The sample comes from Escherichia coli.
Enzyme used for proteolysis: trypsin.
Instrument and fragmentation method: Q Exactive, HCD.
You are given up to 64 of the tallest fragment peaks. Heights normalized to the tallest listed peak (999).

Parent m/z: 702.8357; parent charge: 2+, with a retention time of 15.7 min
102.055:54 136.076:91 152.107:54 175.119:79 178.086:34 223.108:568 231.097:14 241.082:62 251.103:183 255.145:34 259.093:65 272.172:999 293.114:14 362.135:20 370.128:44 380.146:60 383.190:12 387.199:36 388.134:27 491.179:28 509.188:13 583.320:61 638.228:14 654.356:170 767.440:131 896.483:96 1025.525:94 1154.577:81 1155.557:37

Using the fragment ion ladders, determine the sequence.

A precursor at m/z 702.8357 with charge 2+ means a neutral mass of 1403.657 Da.

y ions read from the C-terminal end; the starting point is water plus a proton (19.018):
y1 175.119: +156.101 = R
y2 272.172: +97.053 = P
y3 387.199: +115.027 = D
y? 583.320: +196.121 = a gap that fits P + V (order open)
y? 654.356: +71.036 = A
y? 767.440: +113.084 = L/I
y? 896.483: +129.043 = E
y? 1025.525: +129.042 = E
y? 1154.577: +129.052 = E
Whole peptide (MH+) minus the last y ion: 250.09 = a gap that fits S + Y (order open)

In the b series, reading runs from the N-terminus and begins at a proton (1.007):
b2 251.103: +250.096 = a gap that fits S + Y (order open)
b3 380.146: +129.043 = E
b4 509.188: +129.042 = E
b5 638.228: +129.040 = E

Combined: [250.096]EEELA[196.121]DPR. These steps give only the mass of each gap. Any L could be I.

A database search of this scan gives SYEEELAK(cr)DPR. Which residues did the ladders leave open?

250.096 = SY (calculated 250.095)
196.121 = K(cr) (calculated 196.121)
Whole peptide: calculated 1403.657 Da, measured 1403.657.

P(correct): 0.99
Marked peaks: y2 (272.172) | a2 (223.108) | b2 (251.103) | y5 (654.356) | y6 (767.440) | y7 (896.483) | y8 (1025.525) | imm Y (136.076) | y9 (1154.577) | y1 (175.119) | int. EE (259.093) | int. EE-18 (241.082) | y4 (583.320) | b3 (380.146) | imm E (102.055) | y3 (387.199) | y2-17 (255.145) | b4-18 (491.179) | int. EEE (388.134) | b3-18 (362.135) | int. EE-28 (231.097) | b5 (638.228) | int. YE (293.114) | b4 (509.188) | int. AK(cr)D (383.190)